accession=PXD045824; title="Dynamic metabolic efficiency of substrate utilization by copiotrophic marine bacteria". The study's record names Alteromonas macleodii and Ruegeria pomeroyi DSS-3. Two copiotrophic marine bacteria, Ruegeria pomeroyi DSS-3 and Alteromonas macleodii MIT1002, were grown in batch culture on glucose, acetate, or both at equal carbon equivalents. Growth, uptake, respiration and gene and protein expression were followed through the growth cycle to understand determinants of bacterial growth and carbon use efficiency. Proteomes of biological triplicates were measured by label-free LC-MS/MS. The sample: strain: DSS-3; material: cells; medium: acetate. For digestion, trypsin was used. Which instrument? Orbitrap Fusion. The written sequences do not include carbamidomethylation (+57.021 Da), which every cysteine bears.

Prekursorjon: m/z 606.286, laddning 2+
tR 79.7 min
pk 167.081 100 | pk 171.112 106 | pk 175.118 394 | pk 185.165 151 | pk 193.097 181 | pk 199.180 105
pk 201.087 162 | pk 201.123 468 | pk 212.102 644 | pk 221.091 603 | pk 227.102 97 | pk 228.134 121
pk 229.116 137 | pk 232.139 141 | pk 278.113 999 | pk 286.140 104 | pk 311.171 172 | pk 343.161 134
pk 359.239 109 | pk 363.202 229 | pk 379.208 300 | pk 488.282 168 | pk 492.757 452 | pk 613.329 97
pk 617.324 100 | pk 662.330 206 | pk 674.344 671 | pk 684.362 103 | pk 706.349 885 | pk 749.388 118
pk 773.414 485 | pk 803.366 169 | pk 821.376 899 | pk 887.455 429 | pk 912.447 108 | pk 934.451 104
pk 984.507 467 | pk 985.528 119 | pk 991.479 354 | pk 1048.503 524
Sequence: YGGLDTPEFGR (99%)
Modified residues: none | Molecular formula: C54H78N14O18 | Calculated monoisotopic mass: 1210.5619 Da | Backbone bonds with an ion: 8 of 10 | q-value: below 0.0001 | Order not fixed by the main ion series: T6-E8
Marked peaks: 171.11 is int. GL; 175.12 is y1; 193.10 is a2; 221.09 is b2; 227.10 is int. PE; 228.13 is int. GGL; 232.14 is y2; 278.11 is b3; 286.14 is int. GLD; 343.16 is int. GGLD; 379.21 is y3; 706.35 is y6; 803.37 is y7-H2O; 821.38 is y7; 934.45 is y8; 991.48 is y9; 1048.50 is y10
Further peaks fit a co-eluting peptide: DIPNVGEEALR, 2+, precursor 606.81. Ions: 229.12 is b2; 359.24 is y3; 488.28 is y4; 617.32 is y5; 674.34 is y6; 773.41 is y7; 887.46 is y8; 984.51 is y9